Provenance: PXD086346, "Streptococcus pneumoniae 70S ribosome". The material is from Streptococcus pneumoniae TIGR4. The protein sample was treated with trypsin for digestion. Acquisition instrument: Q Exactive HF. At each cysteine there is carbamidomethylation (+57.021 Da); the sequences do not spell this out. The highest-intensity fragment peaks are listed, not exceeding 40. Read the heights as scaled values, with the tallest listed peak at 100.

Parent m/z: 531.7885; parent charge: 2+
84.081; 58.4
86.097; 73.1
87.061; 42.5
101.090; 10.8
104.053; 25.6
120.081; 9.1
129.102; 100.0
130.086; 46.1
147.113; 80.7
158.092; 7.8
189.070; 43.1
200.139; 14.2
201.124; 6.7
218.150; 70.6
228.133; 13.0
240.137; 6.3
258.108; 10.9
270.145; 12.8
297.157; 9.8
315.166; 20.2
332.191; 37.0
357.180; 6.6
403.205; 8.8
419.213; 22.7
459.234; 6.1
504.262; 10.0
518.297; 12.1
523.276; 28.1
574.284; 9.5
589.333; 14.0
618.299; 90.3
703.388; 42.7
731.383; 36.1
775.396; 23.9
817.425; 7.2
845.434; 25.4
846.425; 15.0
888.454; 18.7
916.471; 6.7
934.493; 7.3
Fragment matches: 84.08 -> K-NH3 immonium; 86.10 -> L/I immonium; 120.08 -> F immonium; 129.10 -> y1-H2O; 130.09 -> y1-NH3; 147.11 -> y1; 200.14 -> y2-H2O; 201.12 -> y2-NH3; 218.15 -> y2; 228.13 -> internal NI; 315.17 -> y3-NH3; 332.19 -> y3; 403.21 -> b3; 504.26 -> b4; 523.28 -> precursor-NH3 2+; 618.30 -> b5; 703.39 -> a6; 731.38 -> b6; 845.43 -> b7; 916.47 -> b8
Potential peptides:
1. (+42.01)-RGFTNINAK [0.85]
Modifications: acetylation on the N-terminus
Elemental formula: C46H75N15O14
Share of listed intensity explained: 71%
Cleavages seen: 6 of 8
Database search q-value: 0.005
Protein match: Large ribosomal subunit protein uL15 (rplO, Q97SU3)
Position in protein: 64-72
Observed mass: 1061.562 Da
Order not shown by the fragments: R1-F3